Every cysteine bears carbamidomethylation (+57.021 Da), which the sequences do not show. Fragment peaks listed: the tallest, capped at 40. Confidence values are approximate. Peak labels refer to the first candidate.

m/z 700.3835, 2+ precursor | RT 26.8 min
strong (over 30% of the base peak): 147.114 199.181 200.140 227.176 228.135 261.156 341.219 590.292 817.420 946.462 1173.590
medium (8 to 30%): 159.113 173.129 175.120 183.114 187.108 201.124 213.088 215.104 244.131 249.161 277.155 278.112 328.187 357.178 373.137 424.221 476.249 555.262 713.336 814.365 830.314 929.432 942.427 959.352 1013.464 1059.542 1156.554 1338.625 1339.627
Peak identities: {"147.114": "y1 +K", "261.156": "y2 +N", "476.249": "y4 +TN", "590.292": "y5 +N", "817.420": "y7 +NI", "946.462": "y8 +E", "1059.542": "y9 +L", "1173.590": "y10 +N", "227.176": "b2 +II", "341.219": "b3 +N", "244.131": "y2-17", "929.432": "y8-17", "1156.554": "y10-17", "199.181": "a2", "200.140": "int(IN-28)", "228.135": "int(IN)", "357.178": "int(NLE)"}
Suggested sequence: IINLENINTNNK (0.99)
Elemental formula: C59H102N18O21
Calculated monoisotopic mass: 1398.7467 Da
Error: +4.1 ppm
Bonds covered: 8 of 11
Observed mass: 1398.752 Da
Order taken from the database: N6-I7, T9-N10

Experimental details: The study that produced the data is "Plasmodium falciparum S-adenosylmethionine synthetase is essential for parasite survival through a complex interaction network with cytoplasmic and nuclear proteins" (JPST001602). The proteins underwent trypsin digestion. Fragmentation was carried out by HCD.